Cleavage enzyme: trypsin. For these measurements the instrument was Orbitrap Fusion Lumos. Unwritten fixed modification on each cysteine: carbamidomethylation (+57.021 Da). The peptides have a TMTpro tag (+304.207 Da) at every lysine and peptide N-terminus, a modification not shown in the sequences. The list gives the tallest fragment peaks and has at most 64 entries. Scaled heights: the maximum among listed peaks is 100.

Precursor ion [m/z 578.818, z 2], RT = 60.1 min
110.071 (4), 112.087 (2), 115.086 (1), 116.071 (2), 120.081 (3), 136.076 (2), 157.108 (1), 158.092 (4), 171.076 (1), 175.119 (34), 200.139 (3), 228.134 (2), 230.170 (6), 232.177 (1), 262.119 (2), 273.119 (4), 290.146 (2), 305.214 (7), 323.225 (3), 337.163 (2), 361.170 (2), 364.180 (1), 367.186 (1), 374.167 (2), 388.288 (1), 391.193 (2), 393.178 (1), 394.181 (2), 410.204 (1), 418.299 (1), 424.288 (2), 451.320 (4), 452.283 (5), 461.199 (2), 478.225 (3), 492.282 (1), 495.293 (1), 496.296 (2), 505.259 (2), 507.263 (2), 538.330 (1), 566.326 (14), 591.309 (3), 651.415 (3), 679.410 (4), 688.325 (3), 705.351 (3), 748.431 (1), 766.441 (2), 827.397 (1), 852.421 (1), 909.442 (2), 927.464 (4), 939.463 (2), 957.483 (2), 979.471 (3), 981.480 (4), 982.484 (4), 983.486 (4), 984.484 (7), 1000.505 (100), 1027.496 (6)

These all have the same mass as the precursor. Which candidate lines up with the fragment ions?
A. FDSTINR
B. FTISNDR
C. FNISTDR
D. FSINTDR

C, that is, FNISTDR. Count of matched b and y ions: 3 for A, 4 for B, 10 for C and 6 for D.

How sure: 0.99
Labelled peaks: 175.119 (y1) | 290.146 (y2) | 391.193 (y3) | 478.225 (y4) | 591.309 (y5) | 705.351 (y6) | 452.283 (b1) | 566.326 (b2) | 679.410 (b3) | 766.441 (b4) | 157.108 (y1-H2O) | 158.092 (y1-NH3) | 273.119 (y2-NH3) | 374.167 (y3-NH3) | 461.199 (y4-NH3) | 688.325 (y6-NH3) | 748.431 (b4-H2O) | 424.288 (a1) | 538.330 (a2) | 651.415 (a3) | 112.087 (imm R-NH3) | 120.081 (imm F) | 305.214 (whole tag)